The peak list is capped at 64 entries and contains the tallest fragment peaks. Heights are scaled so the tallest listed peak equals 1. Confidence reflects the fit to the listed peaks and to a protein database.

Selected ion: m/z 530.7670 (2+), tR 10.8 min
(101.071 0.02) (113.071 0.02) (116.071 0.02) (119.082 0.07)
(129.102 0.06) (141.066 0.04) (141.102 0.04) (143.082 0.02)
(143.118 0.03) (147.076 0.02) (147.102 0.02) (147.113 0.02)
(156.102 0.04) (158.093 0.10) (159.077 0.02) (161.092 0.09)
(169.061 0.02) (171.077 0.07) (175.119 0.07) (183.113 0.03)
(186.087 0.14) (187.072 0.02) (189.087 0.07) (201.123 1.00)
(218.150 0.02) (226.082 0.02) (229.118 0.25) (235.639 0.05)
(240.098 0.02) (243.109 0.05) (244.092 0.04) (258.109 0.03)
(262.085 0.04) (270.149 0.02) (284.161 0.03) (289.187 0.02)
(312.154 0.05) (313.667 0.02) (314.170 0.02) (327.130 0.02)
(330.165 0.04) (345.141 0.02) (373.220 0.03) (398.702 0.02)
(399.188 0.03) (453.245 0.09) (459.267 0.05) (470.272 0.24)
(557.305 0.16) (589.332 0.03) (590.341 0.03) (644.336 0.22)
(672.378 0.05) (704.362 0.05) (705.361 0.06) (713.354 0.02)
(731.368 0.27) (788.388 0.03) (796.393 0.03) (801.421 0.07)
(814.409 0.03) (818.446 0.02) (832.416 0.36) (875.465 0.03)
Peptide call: DITSSSPPTR
Confidence: 0.99
Chemical formula: C43H73N13O18
Theoretical neutral mass: 1059.5197 Da
Matched intensity: 69%
Bonds covered: 7 of 9
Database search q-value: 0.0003
Measured neutral mass: 1059.519 Da
Residues the ladder does not order: D1-I2, P8-T9
Ions assigned:
(101.071 0.02)(n/a) (113.071 0.02)(n/a) (116.071 0.02)(n/a) (119.082 0.07)(n/a)
(129.102 0.06)(n/a) (141.066 0.04)(n/a) (141.102 0.04)(n/a) (143.082 0.02)(n/a)
(143.118 0.03)(n/a) (147.076 0.02)(n/a) (147.102 0.02)(n/a) (147.113 0.02)(n/a)
(156.102 0.04)(n/a) (158.093 0.10)(y1-NH3) (159.077 0.02)(n/a) (161.092 0.09)(internal TS-CO)
(169.061 0.02)(n/a) (171.077 0.07)(internal TS-H2O) (175.119 0.07)(y1) (183.113 0.03)(n/a)
(186.087 0.14)(n/a) (187.072 0.02)(n/a) (189.087 0.07)(internal TS) (201.123 1.00)(a2)
(218.150 0.02)(n/a) (226.082 0.02)(n/a) (229.118 0.25)(b2) (235.639 0.05)(n/a)
(240.098 0.02)(n/a) (243.109 0.05)(n/a) (244.092 0.04)(n/a) (258.109 0.03)(n/a)
(262.085 0.04)(n/a) (270.149 0.02)(y5-H2O++) (284.161 0.03)(n/a) (289.187 0.02)(n/a)
(312.154 0.05)(b3-H2O) (313.667 0.02)(y6-H2O++) (314.170 0.02)(n/a) (327.130 0.02)(n/a)
(330.165 0.04)(b3) (345.141 0.02)(n/a) (373.220 0.03)(y3) (398.702 0.02)(n/a)
(399.188 0.03)(b4-H2O) (453.245 0.09)(y4-NH3) (459.267 0.05)(n/a) (470.272 0.24)(y4)
(557.305 0.16)(y5) (589.332 0.03)(n/a) (590.341 0.03)(n/a) (644.336 0.22)(y6)
(672.378 0.05)(n/a) (704.362 0.05)(n/a) (705.361 0.06)(n/a) (713.354 0.02)(y7-H2O)
(731.368 0.27)(y7) (788.388 0.03)(n/a) (796.393 0.03)(n/a) (801.421 0.07)(n/a)
(814.409 0.03)(y8-H2O) (818.446 0.02)(n/a) (832.416 0.36)(y8) (875.465 0.03)(n/a)

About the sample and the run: Taxonomy: Chlamydomonas reinhardtii. The sample: strain: 21gr (CC-1690, mt+); genotype: wild type; material: cilia. Protein digestion was performed with trypsin. Note that the data were acquired on Q Exactive HF with HCD fragmentation.